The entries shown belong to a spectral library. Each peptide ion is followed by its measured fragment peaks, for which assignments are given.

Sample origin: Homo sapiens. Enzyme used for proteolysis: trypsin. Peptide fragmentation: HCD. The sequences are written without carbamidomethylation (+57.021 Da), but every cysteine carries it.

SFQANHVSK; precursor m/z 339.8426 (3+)
110.072 9 imm H
120.082 46 imm F
128.782 2
129.103 13 y1-H2O
129.848 1
130.087 9 y1-NH3
144.082 3
147.114 12 y1
148.821 2
153.519 2
155.082 3
162.092 14
163.748 2
165.103 3
183.077 2
206.101 3
207.114 100 a2
207.134 4
216.135 3 y2-H2O
234.146 27 y2
235.086 2
235.108 9 b2
237.136 3 int HV
252.108 3
255.119 2
276.137 3 int FQ
296.136 3
323.148 4 int ANH
328.182 11 y6++
333.215 3 y3
375.933 2
383.205 15 y7-H2O++
383.699 27 y7-NH3++
405.200 4
406.184 10
417.155 3
433.196 5
434.181 12
470.275 3 y4
505.256 4
533.251 3
638.300 3
655.351 4 y6
689.297 3
724.483 4
Confidence in the match: 99%